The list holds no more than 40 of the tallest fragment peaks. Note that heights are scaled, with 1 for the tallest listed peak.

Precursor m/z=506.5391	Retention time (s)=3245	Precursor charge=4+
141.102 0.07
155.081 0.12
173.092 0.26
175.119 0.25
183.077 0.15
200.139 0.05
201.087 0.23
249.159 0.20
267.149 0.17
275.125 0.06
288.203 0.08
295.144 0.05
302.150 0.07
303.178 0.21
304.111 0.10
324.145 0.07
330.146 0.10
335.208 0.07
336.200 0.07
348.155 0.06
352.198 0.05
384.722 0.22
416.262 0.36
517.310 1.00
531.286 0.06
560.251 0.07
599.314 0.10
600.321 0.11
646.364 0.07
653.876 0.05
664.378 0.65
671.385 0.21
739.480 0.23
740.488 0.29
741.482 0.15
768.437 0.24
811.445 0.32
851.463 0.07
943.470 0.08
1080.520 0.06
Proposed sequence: LYSEVHLTLAKPPSVVNR, possible
Annotation: 175.119 [y1]; 249.159 [a2]; 384.722 [y7^2]; 671.385 [y6]; 768.437 [y7]
Probable co-eluting peptide: EAFFTIQR [z=2] - 201.087 [b2]; 303.178 [y2]; 348.155 [b3]; 416.262 [y3]; 517.310 [y4]; 664.378 [y5]; 811.445 [y6]

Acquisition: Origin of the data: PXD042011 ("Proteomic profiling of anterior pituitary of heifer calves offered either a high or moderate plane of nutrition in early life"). Sample: Bos taurus. Sample conditions: material: anterior pituitary; treatment: high plane of nutrition; time: 21 weeks of age. enzyme=trypsin. Precursors were fragmented using HCD; instrument: Q Exactive HF.